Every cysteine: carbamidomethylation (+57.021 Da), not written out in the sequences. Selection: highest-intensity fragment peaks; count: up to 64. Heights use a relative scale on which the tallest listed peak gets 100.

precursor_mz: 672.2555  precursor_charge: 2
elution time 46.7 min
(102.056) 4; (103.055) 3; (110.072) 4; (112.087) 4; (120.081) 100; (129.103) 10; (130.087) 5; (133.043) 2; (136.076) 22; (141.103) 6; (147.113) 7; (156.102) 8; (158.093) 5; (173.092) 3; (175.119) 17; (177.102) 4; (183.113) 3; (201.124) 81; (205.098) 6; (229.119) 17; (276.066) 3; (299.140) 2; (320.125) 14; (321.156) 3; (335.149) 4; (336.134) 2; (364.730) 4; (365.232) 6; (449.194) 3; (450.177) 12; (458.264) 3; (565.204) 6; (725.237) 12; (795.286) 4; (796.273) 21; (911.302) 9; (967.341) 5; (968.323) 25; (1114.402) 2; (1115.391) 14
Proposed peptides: {"DIFGDACDN(+0.98)CR": "98%"}
Modified residues: deamidation on N9; Monoisotopic mass: 1342.4918 Da; Precursor error: +3.5 ppm; Bonds covered: 9 of 10; Protein: Thrombospondin-4 (THBS4, F7E0P3); Residues: 537-547; Taxon: Equus caballus; Order not shown by the fragments: D1-I2
Assignments:
112.087,imm. R-NH3
120.081,imm. F
133.043,imm. C(cam)
158.093,y1-NH3
175.119,y1
177.102,internal-FG-CO
201.124,a2
205.098,internal-FG
229.119,b2
276.066,internal-CD
320.125,internal-FGD
335.149,y2
450.177,y3
565.204,y4
725.237,y5
796.273,y6
911.302,y7
968.323,y8
1115.391,y9

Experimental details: This one is from Equus caballus. Experimental condition: material: synovial fluid; extract: ProteoMiner depleted. The protease used was trypsin. Spectra were acquired on Q Exactive.